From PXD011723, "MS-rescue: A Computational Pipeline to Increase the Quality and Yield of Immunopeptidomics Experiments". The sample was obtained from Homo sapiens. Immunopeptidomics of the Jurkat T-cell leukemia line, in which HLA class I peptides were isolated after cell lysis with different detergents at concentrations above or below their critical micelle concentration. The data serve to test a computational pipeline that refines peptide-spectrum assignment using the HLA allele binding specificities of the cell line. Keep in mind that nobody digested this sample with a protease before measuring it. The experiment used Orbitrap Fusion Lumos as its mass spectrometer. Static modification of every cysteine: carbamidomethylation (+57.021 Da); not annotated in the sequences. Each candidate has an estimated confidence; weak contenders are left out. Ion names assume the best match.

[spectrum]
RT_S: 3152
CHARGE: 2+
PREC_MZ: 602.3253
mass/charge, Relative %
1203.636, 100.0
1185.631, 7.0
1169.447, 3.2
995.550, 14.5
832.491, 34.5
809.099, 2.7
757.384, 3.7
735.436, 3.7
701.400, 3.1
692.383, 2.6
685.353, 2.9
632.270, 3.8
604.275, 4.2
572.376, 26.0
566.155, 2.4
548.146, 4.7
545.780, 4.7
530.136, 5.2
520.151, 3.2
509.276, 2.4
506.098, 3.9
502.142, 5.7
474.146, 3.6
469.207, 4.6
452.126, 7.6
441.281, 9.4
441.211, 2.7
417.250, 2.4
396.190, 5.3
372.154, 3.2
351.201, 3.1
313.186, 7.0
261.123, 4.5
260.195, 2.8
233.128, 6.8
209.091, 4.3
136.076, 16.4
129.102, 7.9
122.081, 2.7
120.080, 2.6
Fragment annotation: Y immonium (136.076), b2 (209.091), y2 (260.195), PSK internal (313.186), b3 (372.154), a4 (441.211), PSKK internal (441.281), b4 (469.207), y5 (572.376), a5 (604.275), b5 (632.270), PYPSKK internal (701.400), y6 (735.436), y7 (832.491), y8 (995.550), p (1203.636)
Rank 1: [Gln->pyro-Glu]-QPYPYPSKKL (99%)
Molecular formula: C59H86N12O15; Calculated monoisotopic mass: 1202.6336 Da; Matched intensity: 70%; Cleavages seen: 5 of 9; Residues whose order the peaks leave open: Q1-P2, P6-K8, K9-L10